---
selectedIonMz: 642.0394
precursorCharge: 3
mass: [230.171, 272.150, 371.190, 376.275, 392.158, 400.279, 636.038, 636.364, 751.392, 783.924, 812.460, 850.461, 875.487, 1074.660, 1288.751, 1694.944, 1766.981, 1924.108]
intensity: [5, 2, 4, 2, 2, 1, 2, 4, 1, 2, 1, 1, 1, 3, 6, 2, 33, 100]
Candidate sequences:
- (+229.16)-ASTK(+229.16)VEVDMEK(+229.16) 90%
Bonds covered: 5 of 10
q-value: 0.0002
Protein's organism: Mus musculus
Measured neutral mass: 1923.096 Da
Order not shown by the fragments: S2-E6, M9-E10
Fragment matches: 230.17 [whole tag]; 376.28 [y1]; 636.04 [p-H2O^3+]; 636.36 [y3]; 751.39 [y4]; 812.46 [y10^2+]; 850.46 [y5]; 1074.66 [b6]; 1288.75 [b8]; 1924.11 [p]

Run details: organism=Mus musculus. The peptides come from proteins digested with trypsin. The experiment used LTQ Orbitrap Velos as its mass spectrometer. Peaks come from MaxQuant's processed lists, in which most multiply charged fragments are given as 1+.